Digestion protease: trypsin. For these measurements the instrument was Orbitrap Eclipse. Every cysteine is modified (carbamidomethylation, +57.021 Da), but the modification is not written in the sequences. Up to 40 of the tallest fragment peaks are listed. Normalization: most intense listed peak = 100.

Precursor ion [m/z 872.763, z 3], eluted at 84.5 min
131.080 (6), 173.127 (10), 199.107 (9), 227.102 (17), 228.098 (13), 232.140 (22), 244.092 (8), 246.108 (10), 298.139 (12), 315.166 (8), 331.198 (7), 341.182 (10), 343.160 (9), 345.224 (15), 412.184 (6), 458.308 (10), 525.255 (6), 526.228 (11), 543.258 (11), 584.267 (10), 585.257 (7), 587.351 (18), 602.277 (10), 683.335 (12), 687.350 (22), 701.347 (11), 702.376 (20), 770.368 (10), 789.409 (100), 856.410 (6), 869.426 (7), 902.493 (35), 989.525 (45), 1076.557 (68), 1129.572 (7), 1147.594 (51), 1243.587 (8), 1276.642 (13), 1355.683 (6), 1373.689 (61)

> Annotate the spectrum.
y2 +GR = 232.140, y3 +L = 345.224, y4 +I = 458.308, y5 +E = 587.351, y6 +D = 702.376, y7 +S = 789.409, y8 +I = 902.493, y9 +S = 989.525, y10 +S = 1076.557, y11 +A = 1147.594, y12 +E = 1276.642, y13 +P = 1373.689, y13(2+) = 687.350, b3 +SAS = 246.108, b6 +INE = 602.277, b7 +V = 701.347, b12 = 1243.587, y13-H2O = 1355.683, y16-H2O(2+) = 856.410, b3-H2O = 228.098, b4-H2O = 341.182, b6-H2O = 584.267, b6-NH3 = 585.257, b7-H2O = 683.335, b8-H2O = 770.368, a2 = 131.080, internal PE-CO = 199.107, internal PE = 227.102, internal NE = 244.092, internal PEA = 298.139, internal SIN = 315.166, internal NEV = 343.160, internal NPEA = 412.184

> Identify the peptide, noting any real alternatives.
#1 SASINEVSVQNNPEASSISDEILGR [99%]

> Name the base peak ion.
Assignment for m/z 789.409: y7, i.e. the last 7 residues (SDEILGR), charge 1+.

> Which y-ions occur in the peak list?
y2, y3, y4, y5, y6, y7, y8, y9, y10, y11, y12 and y13.

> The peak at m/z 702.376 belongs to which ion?
The peak at m/z 702.376 belongs to y6, i.e. the last 6 residues (DEILGR), charge 1+.

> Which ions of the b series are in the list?
b3, b6, b7 and b12.